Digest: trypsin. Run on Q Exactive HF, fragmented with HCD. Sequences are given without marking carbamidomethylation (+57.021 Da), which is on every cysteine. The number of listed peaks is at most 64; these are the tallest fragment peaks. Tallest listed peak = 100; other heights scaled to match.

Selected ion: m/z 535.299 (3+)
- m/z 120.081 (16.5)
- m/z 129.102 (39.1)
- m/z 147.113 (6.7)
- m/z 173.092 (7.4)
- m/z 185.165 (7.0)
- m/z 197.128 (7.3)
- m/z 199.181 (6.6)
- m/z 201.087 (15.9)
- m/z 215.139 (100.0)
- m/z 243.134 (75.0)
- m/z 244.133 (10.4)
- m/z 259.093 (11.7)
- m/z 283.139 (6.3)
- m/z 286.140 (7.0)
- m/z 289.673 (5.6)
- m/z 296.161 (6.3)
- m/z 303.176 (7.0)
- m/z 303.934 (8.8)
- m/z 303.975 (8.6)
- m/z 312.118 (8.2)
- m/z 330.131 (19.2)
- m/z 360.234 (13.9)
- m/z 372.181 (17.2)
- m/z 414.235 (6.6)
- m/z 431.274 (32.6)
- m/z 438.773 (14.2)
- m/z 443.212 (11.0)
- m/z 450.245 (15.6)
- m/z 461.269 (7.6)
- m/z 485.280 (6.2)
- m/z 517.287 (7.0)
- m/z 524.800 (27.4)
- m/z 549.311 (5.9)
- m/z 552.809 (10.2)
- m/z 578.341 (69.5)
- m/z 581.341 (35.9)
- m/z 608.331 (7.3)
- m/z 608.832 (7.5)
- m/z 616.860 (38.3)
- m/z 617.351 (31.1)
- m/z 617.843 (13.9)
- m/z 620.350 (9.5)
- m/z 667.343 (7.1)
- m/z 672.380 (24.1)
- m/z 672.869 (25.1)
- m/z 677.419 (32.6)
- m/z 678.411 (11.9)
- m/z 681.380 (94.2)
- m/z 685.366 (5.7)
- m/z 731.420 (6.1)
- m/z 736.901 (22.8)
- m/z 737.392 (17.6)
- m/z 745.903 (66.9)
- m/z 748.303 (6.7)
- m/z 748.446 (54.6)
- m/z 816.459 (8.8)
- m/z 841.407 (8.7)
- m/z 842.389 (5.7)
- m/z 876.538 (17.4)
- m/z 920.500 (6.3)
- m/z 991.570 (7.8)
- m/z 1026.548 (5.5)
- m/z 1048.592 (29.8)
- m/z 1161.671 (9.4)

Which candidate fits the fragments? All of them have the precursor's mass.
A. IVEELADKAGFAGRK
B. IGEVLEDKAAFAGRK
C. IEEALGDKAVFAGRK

C
For the b and y ions, the match counts are 7 for A, 7 for B and 21 for C.

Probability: 99%
Matched peaks: 215.139 = a2 | 681.380 = y13++ | 243.134 = b2 | 578.341 = y5 | 745.903 = y14++ | 748.446 = y7 | 129.102 = y1-H2O | 616.860 = y12++ | 581.341 = y11++ | 431.274 = y4 | 677.419 = y6 | 1048.592 = y10 | 524.800 = y10++ | 672.869 = y13-NH3++ | 672.380 = y13-H2O++ | 736.901 = y14-H2O++ | 330.131 = EEA internal | 737.392 = y14-NH3++ | 876.538 = y8 | 372.181 = b3 | 120.081 = imm F | 201.087 = EA internal | 438.773 = y8++ | 360.234 = y3 | 259.093 = EE internal | 443.212 = b4 | 1161.671 = y11 | 312.118 = EEA-H2O internal | 991.570 = y9 | 173.092 = EA-CO internal | 286.140 = LGD internal | 147.113 = y1 | 414.235 = LGDK internal | 731.420 = y7-NH3 | 289.673 = y5++ | 1026.548 = b10